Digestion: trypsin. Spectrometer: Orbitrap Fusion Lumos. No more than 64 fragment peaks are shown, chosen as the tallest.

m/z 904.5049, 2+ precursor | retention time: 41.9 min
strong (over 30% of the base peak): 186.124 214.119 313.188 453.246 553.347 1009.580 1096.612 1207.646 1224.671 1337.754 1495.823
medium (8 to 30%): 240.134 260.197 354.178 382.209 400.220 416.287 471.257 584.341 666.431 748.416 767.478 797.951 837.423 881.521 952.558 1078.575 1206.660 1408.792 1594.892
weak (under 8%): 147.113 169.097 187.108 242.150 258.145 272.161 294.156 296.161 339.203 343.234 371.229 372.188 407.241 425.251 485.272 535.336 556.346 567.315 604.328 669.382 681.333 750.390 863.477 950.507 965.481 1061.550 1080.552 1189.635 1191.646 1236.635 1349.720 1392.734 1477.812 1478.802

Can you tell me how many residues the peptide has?
The peptide is 18 residues long.

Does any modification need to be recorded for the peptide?
No modification to report.

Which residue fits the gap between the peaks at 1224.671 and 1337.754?
That is a gap of 113.083, so it matches leucine or isoleucine (L/I) (residue mass 113.084).

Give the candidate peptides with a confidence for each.
1. NVVSALQSGANTIHGVLK | confident

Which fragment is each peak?
147.11 -> y1 | 169.10 -> internal VS-H2O | 186.12 -> a2 | 187.11 -> internal VS | 214.12 -> b2 | 240.13 -> internal VSA-H2O | 242.15 -> internal LQ | 258.15 -> internal VSA | 260.20 -> y2 | 272.16 -> internal SAL | 294.16 -> internal HGV | 296.16 -> b3-NH3 | 313.19 -> b3 | 371.23 -> internal VSAL | 382.21 -> b4-H2O | 400.22 -> b4 | 407.24 -> internal IHGV | 416.29 -> y4 | 453.25 -> b5-H2O | 471.26 -> b5 | 553.35 -> y5 | 556.35 -> a6 | 567.32 -> b6-NH3 | 584.34 -> b6 | 604.33 -> y12-NH3++ | 666.43 -> y6 | 669.38 -> y13++ | 748.42 -> y15++ | 767.48 -> y7 | 797.95 -> y16++ | 881.52 -> y8 | 952.56 -> y9 | 1009.58 -> y10 | 1096.61 -> y11 | 1206.66 -> y12-H2O | 1207.65 -> y12-NH3 | 1224.67 -> y12 | 1337.75 -> y13 | 1392.73 -> b14 | 1408.79 -> y14 | 1477.81 -> y15-H2O | 1478.80 -> y15-NH3 | 1495.82 -> y15 | 1594.89 -> y16

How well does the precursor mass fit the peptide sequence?
Referenced to the computed m/z of 904.5049, the error is 0.0 ppm.

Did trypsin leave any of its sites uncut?
Zero missed sites.

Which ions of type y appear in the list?
y1, y2, y4, y5, y6, y7, y8, y9, y10, y11, y12, y13, y14, y15 and y16.

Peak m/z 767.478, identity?
m/z 767.478, ion y7, the last 7 residues (TIHGVLK), charge 1+.